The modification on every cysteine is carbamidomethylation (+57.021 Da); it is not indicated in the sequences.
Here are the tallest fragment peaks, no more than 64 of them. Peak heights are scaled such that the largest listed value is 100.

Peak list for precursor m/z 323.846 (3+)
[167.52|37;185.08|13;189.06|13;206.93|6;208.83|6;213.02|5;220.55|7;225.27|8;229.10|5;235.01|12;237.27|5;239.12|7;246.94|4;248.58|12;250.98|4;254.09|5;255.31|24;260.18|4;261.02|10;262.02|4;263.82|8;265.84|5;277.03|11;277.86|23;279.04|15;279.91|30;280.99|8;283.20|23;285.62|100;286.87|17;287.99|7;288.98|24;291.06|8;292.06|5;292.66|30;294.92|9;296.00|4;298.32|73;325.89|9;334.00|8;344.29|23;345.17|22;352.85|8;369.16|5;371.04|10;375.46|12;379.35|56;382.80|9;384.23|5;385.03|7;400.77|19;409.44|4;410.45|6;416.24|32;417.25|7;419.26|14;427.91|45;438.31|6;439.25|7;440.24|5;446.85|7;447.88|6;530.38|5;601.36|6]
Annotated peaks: a2 or b3++ 185.08 | y2 189.06 | b2 213.02 | b5++ 277.86 | y8+++ 285.62 | b3 369.16 | y7++ 379.35 | y4 416.24 | y4 isotope 417.25 | y8++ 427.91 | y5 530.38 | y6 601.36
Likeliest peptide: DPRANARLG
Reliability: very strong
Modified residues: none
Molecular formula: C39H68N16O13
Share of listed intensity explained: 33%
Bond coverage: 6 of 8
Observed mass: 968.516 Da

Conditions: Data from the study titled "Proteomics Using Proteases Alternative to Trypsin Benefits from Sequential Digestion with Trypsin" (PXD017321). Sampled organism(s): Schizosaccharomyces pombe OY26. Sample details: strain: oy26; material: whole cell lysate; extract: in-gel digest with AspN. Digestion protease: Asp-N. The mass spectrometer used was LTQ Orbitrap Elite, with CID as the fragmentation method. The fragment scans are low resolution (about ±0.5 m/z).